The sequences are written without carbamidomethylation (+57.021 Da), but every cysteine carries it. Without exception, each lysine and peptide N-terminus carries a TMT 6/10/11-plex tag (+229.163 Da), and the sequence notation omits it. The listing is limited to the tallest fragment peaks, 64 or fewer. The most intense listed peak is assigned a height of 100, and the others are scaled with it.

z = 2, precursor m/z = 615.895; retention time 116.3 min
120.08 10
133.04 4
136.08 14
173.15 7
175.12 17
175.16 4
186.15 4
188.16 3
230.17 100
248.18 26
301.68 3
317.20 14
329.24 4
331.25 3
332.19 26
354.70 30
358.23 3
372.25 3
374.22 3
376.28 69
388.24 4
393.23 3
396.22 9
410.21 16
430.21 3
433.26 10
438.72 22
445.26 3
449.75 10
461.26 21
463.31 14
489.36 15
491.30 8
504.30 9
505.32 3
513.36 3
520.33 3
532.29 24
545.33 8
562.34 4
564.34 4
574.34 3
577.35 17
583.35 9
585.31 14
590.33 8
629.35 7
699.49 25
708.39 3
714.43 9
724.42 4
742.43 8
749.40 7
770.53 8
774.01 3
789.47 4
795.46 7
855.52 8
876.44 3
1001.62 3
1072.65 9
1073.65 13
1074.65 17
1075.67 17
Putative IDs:
1. SGSAPILK: high
Modifications: only the fixed ones
Molecular formula: C50[13C]8H101N11[15N]2O15
Theoretical neutral mass: 1229.7749 Da
Matched intensity: 45%
Bonds covered: 7 of 7
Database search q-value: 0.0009
Protein: Protein Niban 2 (NIBAN2, Q96TA1)
Residues: 146-153
Organism: Homo sapiens
Measured neutral mass: 1229.775 Da
Residues whose order the peaks leave open: none
Labelled peaks:
- y1, 376.28
- y2, 489.36
- y4, 699.49
- y5, 770.53
- b1, 317.20
- b2, 374.22
- b3, 461.26
- b4, 532.29
- b5, 629.35
- b6, 742.43
- b7, 855.52
- b6-H2O, 724.42
- a3, 433.26
- a4, 504.30
- a6, 714.43
- cleaved tag, 230.17

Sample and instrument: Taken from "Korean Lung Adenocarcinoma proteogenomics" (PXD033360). Sample species: Homo sapiens. Proteogenomic study of lung adenocarcinoma in never-smokers lacking EGFR and ALK alterations, integrating genome, transcriptome and TMT-based proteome and phosphoproteome of tumors and adjacent normal tissue. Tumors were classified into proliferation, immune, angiogenesis and metabolism subgroups with distinct outcomes. Each run is one high-pH fraction of a TMT 10-plex set mixing several patients' samples. The sample: material: lung tissue; clinical group: never-smoker lung adenocarcinoma without EGFR or ALK alteration; extract: tryptic peptides, high-pH reversed-phase fraction, global proteome; fraction: 14. Peptides were produced with trypsin as the protease. The instrument in this experiment was Q Exactive; ions were fragmented by HCD.